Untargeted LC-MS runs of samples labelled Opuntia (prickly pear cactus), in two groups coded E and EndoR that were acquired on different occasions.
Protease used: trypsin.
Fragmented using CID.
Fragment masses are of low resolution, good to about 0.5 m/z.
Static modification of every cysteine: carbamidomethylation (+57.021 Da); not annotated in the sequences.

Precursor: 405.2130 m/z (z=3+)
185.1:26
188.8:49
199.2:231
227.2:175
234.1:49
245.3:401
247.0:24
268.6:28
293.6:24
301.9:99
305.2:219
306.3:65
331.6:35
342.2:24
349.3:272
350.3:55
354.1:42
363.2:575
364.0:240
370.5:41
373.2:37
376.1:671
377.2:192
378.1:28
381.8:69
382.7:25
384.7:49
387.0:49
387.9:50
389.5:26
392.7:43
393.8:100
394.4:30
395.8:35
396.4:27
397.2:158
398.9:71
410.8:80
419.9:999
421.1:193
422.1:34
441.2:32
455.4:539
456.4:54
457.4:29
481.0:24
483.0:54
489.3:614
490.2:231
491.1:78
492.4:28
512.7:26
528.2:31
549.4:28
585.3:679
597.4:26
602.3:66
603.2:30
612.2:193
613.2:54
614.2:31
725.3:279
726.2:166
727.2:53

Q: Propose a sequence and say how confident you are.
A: VHDEMLLAASK
Chance of being right: 99%

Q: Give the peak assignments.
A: 419.9 b7++; 376.1 y4; 489.3 y5 or y9++; 363.2 b6++; 455.4 b8++; 245.3 y5++; 725.3 b6; 305.2 y3; 612.2 b5; 377.2 y4 M+1; 726.2 b6 M+1; 301.9 y6++; 410.8 b7-H2O++; 602.3 y6; 613.2 b5 M+1; 234.1 y2; 603.2 y6 M+1

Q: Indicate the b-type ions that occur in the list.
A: b5, b6, b7 and b8.

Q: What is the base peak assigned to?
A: The ion b7++ gives the peak at m/z 419.9; it corresponds to the first 7 residues (VHDEMLL), charge 2+.